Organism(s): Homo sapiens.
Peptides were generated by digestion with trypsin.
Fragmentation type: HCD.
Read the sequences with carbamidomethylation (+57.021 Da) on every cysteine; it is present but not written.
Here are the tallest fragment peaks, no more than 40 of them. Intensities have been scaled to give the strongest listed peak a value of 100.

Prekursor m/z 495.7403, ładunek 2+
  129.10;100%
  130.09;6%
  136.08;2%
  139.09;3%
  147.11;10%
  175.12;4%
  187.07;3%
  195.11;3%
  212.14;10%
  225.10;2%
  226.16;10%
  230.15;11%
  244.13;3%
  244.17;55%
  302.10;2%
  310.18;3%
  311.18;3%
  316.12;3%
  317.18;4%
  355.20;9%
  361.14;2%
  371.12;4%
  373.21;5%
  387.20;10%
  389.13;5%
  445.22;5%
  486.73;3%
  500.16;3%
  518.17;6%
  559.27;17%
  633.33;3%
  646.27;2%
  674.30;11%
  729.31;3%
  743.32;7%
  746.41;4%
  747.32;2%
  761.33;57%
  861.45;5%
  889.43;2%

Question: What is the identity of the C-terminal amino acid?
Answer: Lysine, i.e. K.

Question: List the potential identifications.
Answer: TKSN[Deamidated]GEEPK
Posterior probability: 99%

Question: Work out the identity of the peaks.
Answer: y1-18 = 129.10, y7 = 761.33, y2 = 244.17, y5 = 559.27, y6 = 674.30, b2 = 230.15, y1 = 147.11, y2-18 = 226.16, b2-18 = 212.14, y3-18 = 355.20, y7-18 = 743.32, y1-17 = 130.09, internal SN[Deamidated]GE = 389.13, y8^2 = 445.22, y3 = 373.21, b3 = 317.18, parent-18^2 = 486.73, internal GEE = 316.12, internal GE = 187.07, b7-18 = 729.31, b7 = 747.32, y8 = 889.43, internal N[Deamidated]GE = 302.10

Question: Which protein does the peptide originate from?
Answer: Excitatory amino acid transporter 1 (SLC1A3, P43003), residues 2 to 10.

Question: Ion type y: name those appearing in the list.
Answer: y1, y2, y3, y5, y6, y7 and y8.